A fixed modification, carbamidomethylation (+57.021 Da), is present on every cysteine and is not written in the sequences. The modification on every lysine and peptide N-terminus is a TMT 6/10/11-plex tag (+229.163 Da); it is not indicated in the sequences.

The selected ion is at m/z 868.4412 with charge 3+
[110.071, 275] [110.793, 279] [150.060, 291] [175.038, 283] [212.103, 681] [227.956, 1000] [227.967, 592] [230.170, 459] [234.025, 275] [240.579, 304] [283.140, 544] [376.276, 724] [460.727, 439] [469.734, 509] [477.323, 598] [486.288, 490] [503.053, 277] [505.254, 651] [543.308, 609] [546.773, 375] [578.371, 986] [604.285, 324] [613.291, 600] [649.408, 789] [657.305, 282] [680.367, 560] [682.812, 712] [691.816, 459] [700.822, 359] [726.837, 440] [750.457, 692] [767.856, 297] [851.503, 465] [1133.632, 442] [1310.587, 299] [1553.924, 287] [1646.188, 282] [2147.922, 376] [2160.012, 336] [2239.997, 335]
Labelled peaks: imm H 110.071; int PN 212.103; cleaved tag 230.170; int APN 283.140; y1 376.276; b8-H2O^2 460.727; b8^2 469.734; y2 477.323; b3 486.288; b9^2 505.254; b4 543.308; b10-H2O^2 546.773; y3 578.371; b11-H2O^2 604.285; b11^2 613.291; y4 649.408; b5 680.367; b13-NH3^2 691.816; b14-H2O^2 726.837; y5 750.457; y6 851.503; y9 1133.632
Sequence: NAAGHGSNATDSSAPNATTATTK (99%)
Formula: C100[13C]8H177N31[15N]2O41 | Monoisotopic mass: 2602.2989 Da | Mass error: +1.1 ppm | Bond coverage: 13 of 22 | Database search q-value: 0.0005 | From protein: Trailer hitch, isoform H (tral, M9PF20) | Position in protein: 618-640 | Measured neutral mass: 2602.302 Da | Specificity: one end was not made by the enzyme | Order taken from the database: N1-A3, G6-N8, T10-D11, S12-A14, P15-A17

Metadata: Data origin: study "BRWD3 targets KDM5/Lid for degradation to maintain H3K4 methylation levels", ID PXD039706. This sample is of Drosophila melanogaster origin. 18-24 h embryos lysed in NP40 buffer; anti-HA magnetic bead IP; methanol/chloroform precipitation, trypsin digestion, TMT10plex labelling, pooled; MudPIT (C18/SCX) nanoLC-MS/MS with data-dependent HCD on Orbitrap. Experimental condition: material: embryos; time: 18-24 h after egg laying; extract: anti-HA immunoprecipitation; mixed conditions: BRWD3-HA IP and Oregon-R control IP, 3 replicates each. Digestion of the proteins employed trypsin. Instrument: Orbitrap Fusion; fragmentation: HCD.